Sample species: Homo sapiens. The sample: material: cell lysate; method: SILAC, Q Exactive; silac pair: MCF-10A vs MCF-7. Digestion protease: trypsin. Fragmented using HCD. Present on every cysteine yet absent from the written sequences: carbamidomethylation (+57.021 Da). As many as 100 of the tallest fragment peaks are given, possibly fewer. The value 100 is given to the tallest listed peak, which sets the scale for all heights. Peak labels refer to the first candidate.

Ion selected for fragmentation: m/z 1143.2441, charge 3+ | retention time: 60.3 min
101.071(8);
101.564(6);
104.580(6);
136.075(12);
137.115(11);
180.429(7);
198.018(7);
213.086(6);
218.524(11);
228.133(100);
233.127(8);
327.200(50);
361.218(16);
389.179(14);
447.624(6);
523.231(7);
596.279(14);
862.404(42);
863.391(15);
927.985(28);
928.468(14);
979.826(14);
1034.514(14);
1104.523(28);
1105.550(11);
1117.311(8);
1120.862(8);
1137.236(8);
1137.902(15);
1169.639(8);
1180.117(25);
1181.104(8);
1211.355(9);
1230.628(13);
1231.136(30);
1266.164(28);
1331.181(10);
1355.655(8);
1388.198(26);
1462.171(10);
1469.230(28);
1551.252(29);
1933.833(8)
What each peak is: y_3 +SVR 361.218; y_8 862.404; y_10 +LE 1104.523; y_17++ 927.985; y_22++ 1180.117; y_23++ +T 1230.628; y_24++ +A 1266.164; y_26++ +N[Deamidated]E 1388.198; y_28++ +YY 1551.252; y_28+++ 1034.514; y_30+++ +NV 1105.550; b_2 +IN 228.133; b_3 +V 327.200; prec-H2O+++ 1137.236; immonium Y 136.075; y_23++ isotope 1231.136
Call: INVYYN[Deamidated]EATGGKYVPRAVLVDLEPGTMDSVR (prob. 85%); another sequence or form (prob. 15%)
Mods: deamidation on N6 | Formula: C152H239N39O49S | Monoisotopic mass: 3426.7130 Da | Mass error: -0.7 ppm | Precursor neutral mass: 3426.710 Da | Stretches of unproven order: N6-E7, G10-V14, P15-D21, L22-E23, P24-D28, S29-R31